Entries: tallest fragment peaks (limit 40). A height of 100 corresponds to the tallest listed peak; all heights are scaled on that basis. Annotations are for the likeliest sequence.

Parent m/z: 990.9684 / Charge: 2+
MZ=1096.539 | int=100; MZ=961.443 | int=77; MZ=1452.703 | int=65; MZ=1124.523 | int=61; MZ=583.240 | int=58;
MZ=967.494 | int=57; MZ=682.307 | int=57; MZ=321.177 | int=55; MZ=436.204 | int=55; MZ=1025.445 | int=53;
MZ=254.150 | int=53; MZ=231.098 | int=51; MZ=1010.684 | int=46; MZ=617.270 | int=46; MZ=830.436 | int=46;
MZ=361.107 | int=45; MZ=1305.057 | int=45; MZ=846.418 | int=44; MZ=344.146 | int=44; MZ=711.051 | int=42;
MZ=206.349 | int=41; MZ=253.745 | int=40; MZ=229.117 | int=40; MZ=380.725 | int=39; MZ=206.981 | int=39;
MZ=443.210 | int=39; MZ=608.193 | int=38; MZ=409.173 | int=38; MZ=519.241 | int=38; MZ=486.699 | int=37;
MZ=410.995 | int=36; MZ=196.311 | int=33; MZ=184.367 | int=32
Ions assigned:
b3-H2O	254.150
y3	321.177
int(DDL)	344.146
y4	436.204
int(VDVE)	443.210
y5-CH4SO	519.241
y5	583.240
y6	682.307
y8-CH4SO	846.418
y9-CH4SO	961.443
y9	1025.445
y10	1124.523
Interpretation: GLTEDDLLVDVEVM(+15.99)DSSK
How sure: 90%
PTMs: oxidation on M14 | Formula: C82H137N19O35S | Precursor mass error: -1.1 ppm | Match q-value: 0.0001 | Observed mass: 1979.922 Da | Order taken from the database: G1-L8, D10-E12, S16-K18

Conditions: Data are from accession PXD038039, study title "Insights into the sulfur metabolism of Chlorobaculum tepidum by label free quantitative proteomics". The sample was prepared from Chlorobaculum tepidum TLS. Experimental condition: material: whole cell lysate; time: 40 hours post incubation. The proteins were cleaved with trypsin. Acquired with HCD fragmentation.